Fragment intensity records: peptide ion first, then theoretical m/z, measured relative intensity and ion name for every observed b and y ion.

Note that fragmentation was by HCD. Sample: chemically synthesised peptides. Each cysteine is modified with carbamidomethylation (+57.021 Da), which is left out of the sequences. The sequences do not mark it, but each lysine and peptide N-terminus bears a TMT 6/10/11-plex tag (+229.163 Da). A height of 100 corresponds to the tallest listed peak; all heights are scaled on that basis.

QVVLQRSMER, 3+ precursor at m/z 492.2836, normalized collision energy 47
175.119   67% <y1>
304.162   5% <y2>
358.229   100% <b1>
435.202   6% <y3>
457.297   86% <b2>
460.243   2% <y7++>
477.308   6% <b6++>
509.777   3% <y8++>
520.824   2% <b7++>
522.234   23% <y4>
556.366   36% <b3>
559.311   4% <y9++>
669.450   7% <b4>

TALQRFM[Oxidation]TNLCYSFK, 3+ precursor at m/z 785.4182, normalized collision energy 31
331.218   30% <b1>
376.276   91% <y1>
400.253   27% <b5++>
402.255   20% <b2>
467.239   7% <y5++>
515.339   20% <b3>
523.344   52% <y2>
547.305   9% <b7++>
597.829   11% <b8++>
610.376   100% <y3>
643.398   16% <b4>
654.850   25% <b9++>
711.392   30% <b10++>
773.440   100% <y4>
791.408   34% <b11++>
872.939   20% <b12++>
916.455   25% <b13++>
933.470   86% <y5>
977.000   11% <y13++>
989.989   9% <b14++>
1012.518   27% <y14++>
1046.554   36% <y6>
1160.597   39% <y7>
1261.645   14% <y8>

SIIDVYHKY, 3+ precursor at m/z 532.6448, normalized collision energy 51
317.202   39% <b1>
338.703   2% <y3++>
430.286   48% <b2>
539.339   26% <y2>
543.370   16% <b3>
658.397   100% <b4>
676.398   5% <y3>
757.466   5% <b5>

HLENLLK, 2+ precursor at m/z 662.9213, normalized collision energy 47
367.229   100% <b1>
376.276   63% <y1>
480.313   26% <b2>
489.360   28% <y2>
602.444   8% <y3>
609.356   18% <b3>
716.487   9% <y4>
723.399   33% <b4>
836.483   5% <b5>
845.529   6% <y5>
958.613   3% <y6>

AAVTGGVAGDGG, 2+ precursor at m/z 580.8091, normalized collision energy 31
133.061   14% <y2>
248.088   9% <y3>
301.207   3% <b1>
305.109   6% <y4>
372.244   6% <b2>
376.146   14% <y5>
471.313   16% <b3>
475.215   1% <y6>
572.361   8% <b4>
629.382   10% <b5>
686.403   100% <b6>
785.472   61% <b7>
856.509   33% <b8>
913.530   11% <b9>
1028.557   4% <b10>

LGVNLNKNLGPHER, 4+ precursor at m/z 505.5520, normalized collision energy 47
175.119   37% <y1>
221.114   4% <y3++>
269.640   5% <y4++>
298.151   3% <y5++>
304.162   12% <y2>
343.254   28% <b1>
400.276   100% <b2>
441.220   15% <y3>
499.344   55% <b3>
538.273   18% <y4>
590.343   3% <y8++>
595.295   24% <y5>
599.390   4% <b7++>
613.387   55% <b4>
647.365   2% <y9++>
656.411   5% <b8++>
708.379   6% <y6>
726.471   5% <b5>
822.422   3% <y7>
840.514   3% <b6>

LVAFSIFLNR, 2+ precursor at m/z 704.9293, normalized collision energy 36
175.119   60% <y1>
289.162   9% <y2>
343.254   100% <b1>
402.246   7% <y3>
442.323   58% <b2>
513.360   38% <b3>
549.314   11% <y4>
660.428   24% <b4>
662.398   7% <y5>
747.460   49% <b5>
749.430   16% <y6>
860.544   39% <b6>
896.499   22% <y7>
967.536   46% <y8>
1007.613   35% <b7>
1066.604   59% <y9>
1120.697   9% <b8>